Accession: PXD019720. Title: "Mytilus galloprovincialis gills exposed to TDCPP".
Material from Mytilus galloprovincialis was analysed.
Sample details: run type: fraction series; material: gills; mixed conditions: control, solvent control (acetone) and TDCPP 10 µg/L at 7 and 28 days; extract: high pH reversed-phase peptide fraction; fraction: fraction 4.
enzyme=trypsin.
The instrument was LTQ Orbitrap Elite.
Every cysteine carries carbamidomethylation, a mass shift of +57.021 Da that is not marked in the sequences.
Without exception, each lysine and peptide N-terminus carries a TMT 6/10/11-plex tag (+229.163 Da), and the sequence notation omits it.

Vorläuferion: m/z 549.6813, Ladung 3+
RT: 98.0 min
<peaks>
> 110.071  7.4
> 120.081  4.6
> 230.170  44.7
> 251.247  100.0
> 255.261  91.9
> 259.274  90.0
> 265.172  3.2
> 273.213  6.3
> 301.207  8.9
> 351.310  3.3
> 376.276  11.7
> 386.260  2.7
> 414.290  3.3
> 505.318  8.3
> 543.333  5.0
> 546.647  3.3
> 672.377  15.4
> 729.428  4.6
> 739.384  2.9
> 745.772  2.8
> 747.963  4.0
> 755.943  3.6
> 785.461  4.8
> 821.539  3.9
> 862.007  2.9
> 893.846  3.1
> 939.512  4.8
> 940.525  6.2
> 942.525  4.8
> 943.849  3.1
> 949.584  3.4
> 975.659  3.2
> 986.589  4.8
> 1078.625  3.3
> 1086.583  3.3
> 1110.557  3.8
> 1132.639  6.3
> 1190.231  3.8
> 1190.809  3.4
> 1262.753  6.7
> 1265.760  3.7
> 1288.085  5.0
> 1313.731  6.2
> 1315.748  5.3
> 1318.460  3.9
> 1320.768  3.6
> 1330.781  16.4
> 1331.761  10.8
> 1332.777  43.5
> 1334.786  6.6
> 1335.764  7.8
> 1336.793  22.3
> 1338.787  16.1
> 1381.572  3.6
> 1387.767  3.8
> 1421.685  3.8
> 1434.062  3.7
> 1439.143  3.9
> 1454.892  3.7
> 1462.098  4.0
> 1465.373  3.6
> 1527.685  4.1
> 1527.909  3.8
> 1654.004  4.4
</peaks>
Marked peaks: 376.276 (y1); 505.318 (y2); 975.659 (y4); 301.207 (b1); 414.290 (b2); 543.333 (b3); 672.377 (b4); 785.461 (b5); 273.213 (a1); 230.170 (whole tag)
What it could be:
1. AIEELKEK (prob. 90%)
Intensity explained: 16%
Backbone bonds with an ion: 7 of 7
Protein match: Cilia- and flagella-associated protein 44 (MGAL_10B009366, A0A8B6HGZ8)